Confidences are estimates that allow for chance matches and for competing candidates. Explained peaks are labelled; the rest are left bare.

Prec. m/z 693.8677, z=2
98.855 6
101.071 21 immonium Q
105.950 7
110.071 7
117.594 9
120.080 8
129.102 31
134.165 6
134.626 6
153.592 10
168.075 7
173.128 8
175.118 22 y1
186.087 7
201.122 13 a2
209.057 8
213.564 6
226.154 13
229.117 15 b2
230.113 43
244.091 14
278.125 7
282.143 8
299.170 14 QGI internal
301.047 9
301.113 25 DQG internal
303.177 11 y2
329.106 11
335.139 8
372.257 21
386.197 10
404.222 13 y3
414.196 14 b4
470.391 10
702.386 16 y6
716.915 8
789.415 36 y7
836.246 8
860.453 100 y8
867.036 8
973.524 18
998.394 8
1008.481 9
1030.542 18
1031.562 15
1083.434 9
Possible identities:
  IDQGIASGQLTQR (high)
Modifications: none; Chemical formula: C57H99N19O21; Theoretical neutral mass: 1385.7263 Da; From protein: Uncharacterized protein (NITMOv2_1027, A0A0K2G931); Location: 38-50; Observed mass: 1385.721 Da

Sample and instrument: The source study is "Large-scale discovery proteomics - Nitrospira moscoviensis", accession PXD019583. The specimen is from Nitrospira moscoviensis. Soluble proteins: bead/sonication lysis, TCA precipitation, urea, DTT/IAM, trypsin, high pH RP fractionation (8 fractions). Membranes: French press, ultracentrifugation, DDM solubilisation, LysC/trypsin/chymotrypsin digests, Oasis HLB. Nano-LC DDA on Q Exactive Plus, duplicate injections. Experimental condition: run type: fraction series; strain: M-1; genome: NZ_CP011801.1; material: cells; medium: NOB mineral salts medium with nitrite; setting: membrane bioreactor, steady state; extract: soluble protein fraction, high pH reversed-phase fractionated; fraction: high pH fraction 4. Protease for the digest: trypsin.